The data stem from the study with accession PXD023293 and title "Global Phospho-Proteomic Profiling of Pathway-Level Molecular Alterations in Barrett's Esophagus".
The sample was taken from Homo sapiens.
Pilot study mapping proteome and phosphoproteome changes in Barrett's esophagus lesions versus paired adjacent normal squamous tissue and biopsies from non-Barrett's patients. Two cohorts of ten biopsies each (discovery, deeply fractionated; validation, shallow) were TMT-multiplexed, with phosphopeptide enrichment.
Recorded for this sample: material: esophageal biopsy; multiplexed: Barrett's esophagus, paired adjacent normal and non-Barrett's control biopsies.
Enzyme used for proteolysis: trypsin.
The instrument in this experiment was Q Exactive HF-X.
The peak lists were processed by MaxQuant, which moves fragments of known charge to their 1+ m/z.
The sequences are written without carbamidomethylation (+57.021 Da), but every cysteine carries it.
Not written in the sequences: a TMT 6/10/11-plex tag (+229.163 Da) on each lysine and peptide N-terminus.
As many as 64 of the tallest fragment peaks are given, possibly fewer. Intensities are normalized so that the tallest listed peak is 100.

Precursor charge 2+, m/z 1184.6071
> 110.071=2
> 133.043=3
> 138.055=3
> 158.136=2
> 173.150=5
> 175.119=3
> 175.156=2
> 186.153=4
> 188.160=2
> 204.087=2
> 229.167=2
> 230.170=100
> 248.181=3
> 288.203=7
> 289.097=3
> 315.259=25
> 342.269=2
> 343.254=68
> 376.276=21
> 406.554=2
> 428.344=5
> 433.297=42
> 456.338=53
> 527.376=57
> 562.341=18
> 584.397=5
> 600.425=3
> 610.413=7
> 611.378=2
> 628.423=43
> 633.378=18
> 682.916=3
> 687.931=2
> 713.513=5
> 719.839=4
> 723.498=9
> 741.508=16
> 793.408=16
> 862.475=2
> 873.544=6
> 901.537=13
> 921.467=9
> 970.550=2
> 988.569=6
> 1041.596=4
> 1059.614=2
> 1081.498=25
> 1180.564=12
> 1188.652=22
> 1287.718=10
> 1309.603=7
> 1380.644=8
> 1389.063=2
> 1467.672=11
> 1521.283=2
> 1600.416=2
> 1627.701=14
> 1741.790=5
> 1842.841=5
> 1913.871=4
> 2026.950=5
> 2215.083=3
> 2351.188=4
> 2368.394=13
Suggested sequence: LLATLCSAEVCQCAEGK - secure, 99%
Formula: C93[13C]8H172N24[15N]2O32S3; Theoretical neutral mass: 2367.2002 Da; Precursor error: -0.2 ppm; Explained intensity: 86%; Bonds covered: 16 of 16; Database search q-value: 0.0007; Observed mass: 2367.200 Da; Order not fixed by the main ion series: none
Fragment ions: 230.17 (whole tag); 343.25 (b1); 527.38 (b3); 456.34 (b2); 628.42 (b4); 433.30 (y2); 1081.50 (y7); 315.26 (a1); 1188.65 (b9); 376.28 (y1); 633.38 (y4); 562.34 (y3); 741.51 (b5); 793.41 (y5); 1627.70 (y12); 901.54 (b6); 1180.56 (y8); 1467.67 (y11); 1287.72 (b10); 921.47 (y6); 723.50 (b5-H2O); 1380.64 (y10); 1309.60 (y9); 610.41 (b4-H2O); 988.57 (b7); 873.54 (a6); 428.34 (a2); 713.51 (a5); 1041.60 (b8-H2O); 133.04 (imm. C(cam)); 289.10 (internal CQ); 600.43 (a4); 1059.61 (b8)